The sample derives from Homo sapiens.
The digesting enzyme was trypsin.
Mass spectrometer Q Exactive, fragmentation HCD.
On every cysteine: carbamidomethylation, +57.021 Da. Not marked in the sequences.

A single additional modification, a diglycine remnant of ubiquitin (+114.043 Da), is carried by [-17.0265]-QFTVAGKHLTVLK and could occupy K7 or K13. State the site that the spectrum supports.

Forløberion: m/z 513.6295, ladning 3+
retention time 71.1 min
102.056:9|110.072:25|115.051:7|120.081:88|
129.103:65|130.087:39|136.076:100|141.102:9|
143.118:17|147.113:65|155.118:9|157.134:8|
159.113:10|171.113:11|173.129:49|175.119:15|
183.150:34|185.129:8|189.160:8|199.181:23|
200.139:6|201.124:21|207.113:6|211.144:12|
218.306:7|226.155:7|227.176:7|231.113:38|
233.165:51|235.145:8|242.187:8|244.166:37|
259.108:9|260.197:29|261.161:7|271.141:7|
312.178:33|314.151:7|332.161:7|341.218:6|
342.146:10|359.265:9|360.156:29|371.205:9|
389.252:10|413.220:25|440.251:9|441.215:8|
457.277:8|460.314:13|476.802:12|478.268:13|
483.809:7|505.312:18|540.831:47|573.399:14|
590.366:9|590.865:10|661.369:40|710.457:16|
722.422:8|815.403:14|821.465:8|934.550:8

The assignment to K7 agrees with y1 at 147.113, y2 at 260.197 and y6 at 710.457, while the assignment to K13 does not. The answer is K7, corresponding to [-17.0265]-QFTVAGK[+114.0429]HLTVLK.

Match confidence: secure, 99%
Fragment ions: immonium H = 110.072, immonium F = 120.081, y1-H2O = 129.103, y1-NH3 = 130.087, y1 = 147.113, a2 = 231.113, y2-H2O = 242.187, b2 = 259.108, y2 = 260.197, a3 = 332.161, b3-H2O = 342.146, y3 = 359.265, b3 = 360.156, int AGK[+114.0429] = 371.205, b4-H2O = 441.215, y4 = 460.314, y7++ = 476.802, y8++ = 505.312, y9++ = 540.831, y5 = 573.399, y10++ = 590.366, y10++ M+1 = 590.865, y6 = 710.457